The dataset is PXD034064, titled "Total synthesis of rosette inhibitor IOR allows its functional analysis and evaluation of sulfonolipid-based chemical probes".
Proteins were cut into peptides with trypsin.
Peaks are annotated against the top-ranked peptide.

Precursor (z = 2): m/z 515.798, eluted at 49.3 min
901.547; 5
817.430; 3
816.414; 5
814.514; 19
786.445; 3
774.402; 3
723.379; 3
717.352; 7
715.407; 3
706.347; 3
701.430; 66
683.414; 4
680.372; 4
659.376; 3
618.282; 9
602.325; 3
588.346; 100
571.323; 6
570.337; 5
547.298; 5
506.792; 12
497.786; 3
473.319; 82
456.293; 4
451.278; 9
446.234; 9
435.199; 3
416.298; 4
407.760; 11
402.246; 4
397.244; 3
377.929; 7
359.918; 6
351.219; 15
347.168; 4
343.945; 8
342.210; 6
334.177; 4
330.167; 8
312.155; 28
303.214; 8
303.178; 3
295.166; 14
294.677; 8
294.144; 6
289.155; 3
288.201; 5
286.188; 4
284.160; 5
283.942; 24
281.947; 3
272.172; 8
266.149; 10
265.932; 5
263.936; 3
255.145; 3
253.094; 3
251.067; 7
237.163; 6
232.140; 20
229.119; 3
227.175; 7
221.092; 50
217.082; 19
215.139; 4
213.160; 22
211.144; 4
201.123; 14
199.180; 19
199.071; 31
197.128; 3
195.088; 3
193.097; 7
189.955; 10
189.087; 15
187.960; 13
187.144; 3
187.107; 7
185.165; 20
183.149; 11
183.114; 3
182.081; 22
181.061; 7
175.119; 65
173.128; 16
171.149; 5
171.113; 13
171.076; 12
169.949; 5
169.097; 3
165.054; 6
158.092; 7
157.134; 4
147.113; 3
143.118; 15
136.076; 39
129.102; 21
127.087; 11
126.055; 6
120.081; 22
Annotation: 175.12 y(1) +R, 303.21 y(2) +K, 416.30 y(3) +L, 473.32 y(4) +G, 237.16 y(4)(2+), 588.35 y(5) +D, 294.68 y(5)(2+), 701.43 y(6) +L, 351.22 y(6)(2+), 814.51 y(7) +L, 407.76 y(7)(2+), 901.55 y(8) +S, 451.28 y(8)(2+), 217.08 b(2) +ES, 330.17 b(3) +L, 158.09 y(1)-17, 286.19 y(2)-17, 456.29 y(4)-17, 570.34 y(5)-18, 571.32 y(5)-17, 683.41 y(6)-18, 342.21 y(6)-18(2+), 199.07 b(2)-18, 312.16 b(3)-18, 189.09 a(2), 506.79 prec-18(2+), 143.12 int. GL-28, 171.11 int. GL, 173.13 int. SL-28, 183.11 int. SL-18, 199.18 int. LL-28, 201.12 int. SL, 227.18 int. LL, 229.12 int. LD
First choice: ESLLDGLKR
Assignment confidence: 99%
Molecular formula: C44H79N13O15
Share of listed intensity explained: 54%
Cleavages seen: 8 of 8
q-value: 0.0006
Order not fixed by the main ion series: none